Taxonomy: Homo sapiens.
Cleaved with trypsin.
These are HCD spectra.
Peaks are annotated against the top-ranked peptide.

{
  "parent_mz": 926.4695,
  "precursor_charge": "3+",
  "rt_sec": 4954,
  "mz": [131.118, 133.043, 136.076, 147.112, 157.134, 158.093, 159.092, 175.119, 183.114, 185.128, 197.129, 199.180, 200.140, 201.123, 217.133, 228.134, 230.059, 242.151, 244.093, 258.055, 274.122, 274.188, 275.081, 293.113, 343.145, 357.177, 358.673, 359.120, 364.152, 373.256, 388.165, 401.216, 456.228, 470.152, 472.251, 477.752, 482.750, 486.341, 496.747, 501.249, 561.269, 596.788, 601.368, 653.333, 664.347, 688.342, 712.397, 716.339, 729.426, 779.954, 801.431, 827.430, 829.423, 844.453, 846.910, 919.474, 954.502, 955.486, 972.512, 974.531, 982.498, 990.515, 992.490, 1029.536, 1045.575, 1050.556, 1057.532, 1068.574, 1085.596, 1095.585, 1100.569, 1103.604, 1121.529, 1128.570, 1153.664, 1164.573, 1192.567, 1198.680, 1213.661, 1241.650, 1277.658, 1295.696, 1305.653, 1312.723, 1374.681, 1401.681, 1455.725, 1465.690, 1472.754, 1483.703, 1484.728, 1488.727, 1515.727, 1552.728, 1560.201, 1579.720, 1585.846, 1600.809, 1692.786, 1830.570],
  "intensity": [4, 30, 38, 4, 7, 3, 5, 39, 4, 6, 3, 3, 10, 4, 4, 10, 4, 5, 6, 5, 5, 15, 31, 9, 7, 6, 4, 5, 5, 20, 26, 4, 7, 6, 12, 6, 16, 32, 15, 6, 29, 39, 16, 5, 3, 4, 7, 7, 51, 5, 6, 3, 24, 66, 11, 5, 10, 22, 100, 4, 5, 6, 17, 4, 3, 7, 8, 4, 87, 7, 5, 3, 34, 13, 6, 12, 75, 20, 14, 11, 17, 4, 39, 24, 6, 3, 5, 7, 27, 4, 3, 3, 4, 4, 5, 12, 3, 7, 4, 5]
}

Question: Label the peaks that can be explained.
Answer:
- y1, 175.119
- y2, 274.188
- y3, 373.256
- y4, 486.341
- y5, 601.368
- y6, 729.426
- y7, 844.453
- y8, 972.512
- y9, 1085.596
- y10, 1198.680
- y11, 1312.723
- y12, 1472.754
- y13, 1585.846
- b4, 472.251
- b6, 716.339
- b6^2, 358.673
- b7, 829.423
- b8, 992.490
- b8^2, 496.747
- b9, 1121.529
- b9^2, 561.269
- b10, 1192.567
- b10^2, 596.788
- b11, 1305.653
- b11^2, 653.333
- b12, 1465.690
- b13, 1579.720
- b14^2, 846.910
- y1-17, 158.093
- y6-17, 712.397
- y7-17, 827.430
- y8-18, 954.502
- y8-17, 955.486
- y8-18^2, 477.752
- y9-17, 1068.574
- y11-17, 1295.696
- y12-17, 1455.725
- b9-64, 1057.532
- b10-64, 1128.570
- b11-64, 1241.650
- b12-64, 1401.681
- b13-64, 1515.727
- a6, 688.342
- a7, 801.431
- a10, 1164.573
- a11, 1277.658
- AI-28 internal, 157.134
- AI internal, 185.128
- NL-28 internal, 200.140
- NL internal, 228.134
- LQ internal, 242.151
- QD internal, 244.093
- IC[+57.0215] internal, 274.122
- C[+57.0215]N internal, 275.081
- YE internal, 293.113
- LQD internal, 357.177
- DQD internal, 359.120
- YEA internal, 364.152
- IC[+57.0215]N internal, 388.165
- IC[+57.0215]NL internal, 501.249
- imm(C(cam)), 133.043
- imm(Y), 136.076

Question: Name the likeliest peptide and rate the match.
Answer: SDLRPM[+15.9949]LYEAIC[+57.0215]NLLQDQDLVVR (0.99)

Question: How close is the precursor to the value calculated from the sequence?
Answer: That is an error of -0.8 ppm, since the calculated m/z is 926.4702.

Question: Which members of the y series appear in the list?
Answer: y1, y2, y3, y4, y5, y6, y7, y8, y9, y10, y11, y12 and y13.

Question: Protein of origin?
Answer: Importin-11 (IPO11, Q9UI26), residues 510 to 532.

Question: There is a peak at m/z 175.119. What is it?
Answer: The annotation at m/z 175.119 is y1, which stands for the last residue (R), charge 1+.